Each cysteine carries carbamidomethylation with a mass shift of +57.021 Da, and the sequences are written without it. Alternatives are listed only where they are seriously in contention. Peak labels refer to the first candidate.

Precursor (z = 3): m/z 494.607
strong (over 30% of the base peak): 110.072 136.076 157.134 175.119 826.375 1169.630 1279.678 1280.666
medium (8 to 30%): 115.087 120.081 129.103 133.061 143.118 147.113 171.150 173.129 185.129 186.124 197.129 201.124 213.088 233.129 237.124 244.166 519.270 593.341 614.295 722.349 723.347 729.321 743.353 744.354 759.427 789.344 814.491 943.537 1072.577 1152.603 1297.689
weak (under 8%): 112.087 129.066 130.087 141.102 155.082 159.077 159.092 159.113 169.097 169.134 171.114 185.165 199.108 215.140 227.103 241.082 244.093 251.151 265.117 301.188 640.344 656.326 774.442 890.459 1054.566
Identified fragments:
y1 +R: 175.119
y7: 814.491
y8 +E: 943.537
y9 +E: 1072.577
y10 +P: 1169.630
y11 +Q: 1297.689
b2 +AI: 185.129
y9-H2O: 1054.566
y10-NH3: 1152.603
y11-H2O: 1279.678
y11-NH3: 1280.666
y11-H2O++: 640.344
a2: 157.134
immonium R-NH3: 112.087
Ranked matches:
1. AIQPEEGLEAIRR (99%)
PTMs: none; Chemical formula: C63H108N20O21; Monoisotopic mass: 1480.7998 Da; Intensity explained: 37%; Bonds covered: 6 of 12; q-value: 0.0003; Source protein: Phthiocerol/phenolphthiocerol synthesis polyketide synthase type I PpsE (ppsE3, A0ABY3ZBR3); Position in protein: 1397-1409; Species: Streptomyces rimosus; Observed mass: 1480.799 Da; Residues whose order the peaks leave open: A1-I2, G7-R12

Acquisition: Sampled organism(s): Streptomyces rimosus subsp. rimosus. Experimental condition: material: cells. Digested with trypsin. The spectra were recorded on Q Exactive HF. Fragments with a clear isotope pattern were recalculated as singly charged ions.